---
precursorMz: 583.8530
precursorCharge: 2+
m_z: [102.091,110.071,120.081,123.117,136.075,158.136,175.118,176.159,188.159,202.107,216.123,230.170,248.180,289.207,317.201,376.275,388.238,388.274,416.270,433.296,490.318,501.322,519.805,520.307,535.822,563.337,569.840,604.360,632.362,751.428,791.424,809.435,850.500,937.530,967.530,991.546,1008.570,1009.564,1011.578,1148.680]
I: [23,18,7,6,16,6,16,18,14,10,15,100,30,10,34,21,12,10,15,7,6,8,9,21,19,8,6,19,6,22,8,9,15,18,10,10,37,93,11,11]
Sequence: [+229.1629]-SVFGGNK[+229.1629]
Estimated confidence: high
Competing matches: -
Modifications: a TMT 6/10/11-plex tag on the N-terminus and a TMT 6/10/11-plex tag on K7 | Elemental formula: C47[13C]8H89N11[15N]2O14 | Theoretical neutral mass: 1165.6861 Da | Share of listed intensity explained: 38% | Cleavages seen: 5 of 6 | Organism: Nematostella vectensis | Residues whose order the peaks leave open: none
Fragment annotation:
120.08  imm(F)
230.17  tag ion
289.21  a1
317.20  b1
376.28  y1
388.27  a2
416.27  b2
490.32  y2
563.34  b3
604.36  y4
751.43  y5
791.42  b6
850.50  y6

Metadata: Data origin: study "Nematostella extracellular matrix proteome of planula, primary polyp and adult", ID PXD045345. Sample: Nematostella vectensis. Experimental condition: material: decellularized mesoglea (extracellular matrix). Digestion protease: trypsin. Which instrument? Q Exactive.